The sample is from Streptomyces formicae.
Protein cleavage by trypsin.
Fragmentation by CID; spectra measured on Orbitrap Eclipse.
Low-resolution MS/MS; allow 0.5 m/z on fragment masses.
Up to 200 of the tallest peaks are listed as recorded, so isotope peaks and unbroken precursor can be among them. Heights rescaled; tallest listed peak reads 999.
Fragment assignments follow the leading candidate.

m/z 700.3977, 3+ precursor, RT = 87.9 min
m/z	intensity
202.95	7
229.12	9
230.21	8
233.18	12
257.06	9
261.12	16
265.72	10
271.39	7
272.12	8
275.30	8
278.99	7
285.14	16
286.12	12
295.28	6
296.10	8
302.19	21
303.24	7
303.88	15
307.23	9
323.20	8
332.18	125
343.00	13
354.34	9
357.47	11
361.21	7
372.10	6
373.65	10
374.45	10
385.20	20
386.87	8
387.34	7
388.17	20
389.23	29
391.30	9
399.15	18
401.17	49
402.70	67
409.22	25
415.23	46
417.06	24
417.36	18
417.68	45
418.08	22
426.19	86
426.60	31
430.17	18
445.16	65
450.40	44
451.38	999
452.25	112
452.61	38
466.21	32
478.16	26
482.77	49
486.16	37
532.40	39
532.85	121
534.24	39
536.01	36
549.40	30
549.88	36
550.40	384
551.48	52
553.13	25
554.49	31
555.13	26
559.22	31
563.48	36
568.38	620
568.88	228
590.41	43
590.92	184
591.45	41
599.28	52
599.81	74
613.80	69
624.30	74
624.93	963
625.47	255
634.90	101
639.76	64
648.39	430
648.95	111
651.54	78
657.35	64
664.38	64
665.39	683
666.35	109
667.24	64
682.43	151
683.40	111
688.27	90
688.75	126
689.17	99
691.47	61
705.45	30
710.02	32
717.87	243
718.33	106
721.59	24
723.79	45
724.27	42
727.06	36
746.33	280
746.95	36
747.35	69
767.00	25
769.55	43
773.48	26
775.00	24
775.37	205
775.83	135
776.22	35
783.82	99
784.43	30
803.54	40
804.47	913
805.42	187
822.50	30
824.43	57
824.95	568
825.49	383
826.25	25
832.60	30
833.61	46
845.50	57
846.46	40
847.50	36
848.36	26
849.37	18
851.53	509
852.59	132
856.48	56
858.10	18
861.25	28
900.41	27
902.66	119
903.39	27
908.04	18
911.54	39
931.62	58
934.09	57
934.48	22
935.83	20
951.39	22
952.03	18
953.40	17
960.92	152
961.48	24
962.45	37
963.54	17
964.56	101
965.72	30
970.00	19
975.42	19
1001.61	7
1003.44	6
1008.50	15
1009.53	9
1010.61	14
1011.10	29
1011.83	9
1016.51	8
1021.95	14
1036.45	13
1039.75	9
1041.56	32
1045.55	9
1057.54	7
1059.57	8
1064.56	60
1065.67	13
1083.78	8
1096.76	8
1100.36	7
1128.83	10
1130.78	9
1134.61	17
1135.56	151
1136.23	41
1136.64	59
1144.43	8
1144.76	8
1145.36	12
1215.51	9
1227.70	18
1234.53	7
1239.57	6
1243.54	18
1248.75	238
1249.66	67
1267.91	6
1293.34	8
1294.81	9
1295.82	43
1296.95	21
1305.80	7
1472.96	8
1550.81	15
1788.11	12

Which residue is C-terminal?
K, that is, lysine.

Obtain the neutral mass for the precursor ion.
First m/z − 1.00728, then × 3: 2098.171 Da.

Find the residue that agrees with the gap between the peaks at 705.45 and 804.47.
The interval measures 99.02 and matches valine (V), residue mass 99.07.

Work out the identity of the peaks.
* 451.38 = y1 +K[TMTpro]
* 550.40 = y2 +V
* 665.39 = y3 +D
* 851.53 = y4 +W
* 426.19 = y4++
* 964.56 = y5 +I
* 482.77 = y5++
* 1295.82 = y8 +PYA
* 783.82 = y12++
* 534.24 = b2 +[TMTpro]-TQ
* 705.45 = b5 +GGG
* 804.47 = b6 +V
* 1064.56 = b8 +PY
* 532.85 = b8++
* 1135.56 = b9 +A
* 568.38 = b9++
* 1248.75 = b10 +I
* 624.93 = b10++
* 775.37 = b12++ +WD
* 824.95 = b13++ +V
* 532.40 = y2-H2O
* 590.92 = y7-H2O++
* 688.27 = b5-NH3
* 648.39 = b4 or y8++
* 452.25 = y1 iso1
* 551.48 = y2 iso1
* 666.35 = y3 iso1
* 805.42 = b6 iso1
* 852.59 = y4 iso1
* 965.72 = y5 iso1
* 1065.67 = b8 iso1
* 1249.66 = b10 iso1
* 1296.95 = y8 iso1

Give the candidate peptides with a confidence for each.
[TMTpro]-TQGGGVPYAIWDVK[TMTpro] (almost certain)

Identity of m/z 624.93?
m/z 624.93 is labelled b10++, which refers to the first 10 residues (TQGGGVPYAI), charge 2+.

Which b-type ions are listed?
b2, b5, b6, b8, b9, b10, b12 and b13.

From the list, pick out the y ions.
y1, y2, y3, y4, y5, y8 and y12.